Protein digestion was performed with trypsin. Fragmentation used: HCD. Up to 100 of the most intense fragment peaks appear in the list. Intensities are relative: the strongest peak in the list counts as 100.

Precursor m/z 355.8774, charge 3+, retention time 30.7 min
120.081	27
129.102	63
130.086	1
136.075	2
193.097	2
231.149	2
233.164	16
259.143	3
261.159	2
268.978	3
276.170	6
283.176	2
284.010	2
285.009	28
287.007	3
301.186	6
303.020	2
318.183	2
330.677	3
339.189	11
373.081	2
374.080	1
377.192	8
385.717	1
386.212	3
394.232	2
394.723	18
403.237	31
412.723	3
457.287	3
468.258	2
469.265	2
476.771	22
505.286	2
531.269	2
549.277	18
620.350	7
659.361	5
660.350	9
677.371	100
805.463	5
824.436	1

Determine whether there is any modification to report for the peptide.
Negative.

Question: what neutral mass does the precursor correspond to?
Computed: 1064.610 Da. Method: (m/z − 1.00728) × 3.

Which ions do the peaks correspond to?
y3 +PGK 301.186, y4 +R 457.287, y5 +Y 620.350, y6 +G 677.371, y6++ 339.189, y7 +K 805.463, y7++ 403.237, y8++ +F 476.771, y8+++ 318.183, b2 +IF 261.159, y1-H2O 129.102, y1-NH3 130.086, y3-H2O 283.176, y6-NH3 660.350, y6-NH3++ 330.677, y7-NH3++ 394.723, y8-NH3++ 468.258, a2 233.164, int. FK 276.170, int. GYR 377.192, int. KGYR 505.286, Imm-F 120.081, Imm-Y 136.075

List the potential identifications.
IFKGYRPGK (0.99)